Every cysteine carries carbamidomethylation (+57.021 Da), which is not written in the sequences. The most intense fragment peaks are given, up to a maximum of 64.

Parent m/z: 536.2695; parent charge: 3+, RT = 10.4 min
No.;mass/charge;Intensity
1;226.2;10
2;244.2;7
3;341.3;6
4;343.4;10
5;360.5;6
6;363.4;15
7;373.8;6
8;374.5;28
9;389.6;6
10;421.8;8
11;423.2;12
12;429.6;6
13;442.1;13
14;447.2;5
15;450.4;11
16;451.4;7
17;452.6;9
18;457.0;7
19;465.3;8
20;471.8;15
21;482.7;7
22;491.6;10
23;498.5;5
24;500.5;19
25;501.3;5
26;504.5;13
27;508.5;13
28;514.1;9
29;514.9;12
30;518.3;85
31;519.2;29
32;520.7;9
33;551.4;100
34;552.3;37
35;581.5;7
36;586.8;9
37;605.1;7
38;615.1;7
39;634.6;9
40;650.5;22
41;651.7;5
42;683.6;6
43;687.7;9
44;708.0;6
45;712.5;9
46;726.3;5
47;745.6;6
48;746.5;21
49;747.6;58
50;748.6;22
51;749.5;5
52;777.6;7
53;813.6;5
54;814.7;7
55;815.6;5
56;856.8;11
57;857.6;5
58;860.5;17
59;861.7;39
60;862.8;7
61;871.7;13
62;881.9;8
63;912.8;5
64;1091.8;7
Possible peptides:
1. DKHHPMNPVTFQR (confidence 99%)
Modified residues: none | Elemental formula: C70H107N23O19S | Calculated mass: 1605.7834 Da | Error: +2.0 ppm | Backbone bonds with an ion: 7 of 12 | Stretches of unproven order: D1-K2, P5-M6, F11-R13
Peak assignments: 244.2 b2 | 363.4 b3-H2O | 373.8 b6++ | 450.4 y3 | 500.5 b4-H2O | 518.3 b4 | 519.2 b4 isotope | 551.4 y4 | 552.3 y4 isotope | 650.5 y5 | 651.7 y5 isotope | 746.5 b6 or y12++ | 747.6 y6 | 748.6 y6 isotope | 860.5 b7 | 861.7 y7 | 862.8 y7 isotope

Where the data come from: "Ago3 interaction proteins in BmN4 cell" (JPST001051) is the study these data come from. Material from Bombyx mori was analysed. BmN4 lysate in Co-IP buffer with or without EDTA; anti-Ago3 antibody crosslinked to Protein G Dynabeads; SDS elution; nanoLC-MS/MS on LTQ Orbitrap Velos, positive mode, CID; Sequest HT search against UniProt Bombyx mori. Experimental condition: strain: BmN4; material: cell lysate; extract: anti-Ago3 immunoprecipitate. The sample was digested using trypsin. Instrument and fragmentation method: LTQ Orbitrap Velos, CID. Fragment tolerance: 0.5 m/z.